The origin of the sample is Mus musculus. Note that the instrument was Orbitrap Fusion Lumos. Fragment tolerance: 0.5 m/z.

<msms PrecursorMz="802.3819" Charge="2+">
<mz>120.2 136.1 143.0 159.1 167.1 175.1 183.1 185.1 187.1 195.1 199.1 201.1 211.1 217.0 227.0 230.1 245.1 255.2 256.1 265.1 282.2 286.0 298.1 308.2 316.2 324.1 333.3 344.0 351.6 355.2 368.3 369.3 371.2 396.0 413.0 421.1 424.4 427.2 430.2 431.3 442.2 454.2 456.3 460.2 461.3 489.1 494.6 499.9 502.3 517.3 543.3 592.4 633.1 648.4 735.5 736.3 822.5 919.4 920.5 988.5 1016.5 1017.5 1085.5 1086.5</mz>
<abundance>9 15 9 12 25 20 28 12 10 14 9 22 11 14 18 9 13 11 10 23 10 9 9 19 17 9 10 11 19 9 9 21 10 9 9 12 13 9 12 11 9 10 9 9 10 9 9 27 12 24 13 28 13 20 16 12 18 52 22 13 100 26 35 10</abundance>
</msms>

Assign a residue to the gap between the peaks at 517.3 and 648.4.
It works out to 131.1, which fits methionine (M) (residue mass 131.0).

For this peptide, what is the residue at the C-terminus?
R = arginine.

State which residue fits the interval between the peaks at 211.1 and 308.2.
The separation is 97.1, consistent with proline (P) at residue mass 97.1.

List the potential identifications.
[-17.0265]-QVPLPS[+79.9663]PSSMSAALR 99%

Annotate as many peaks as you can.
175.1 y1+; 183.1 a2+; 211.1 b2+; 308.2 b3+; 368.3 y7++; 421.1 b4+; 430.2 y4+; 517.3 y5+; 592.4 y11++; 648.4 y6+; 735.5 y7+; 822.5 y8+; 919.4 y9+; 920.5 y9+ 13C; 988.5 y10-H3PO4+; 1085.5 y11-H3PO4+; 1086.5 y10+

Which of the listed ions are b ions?
b2, b3 and b4.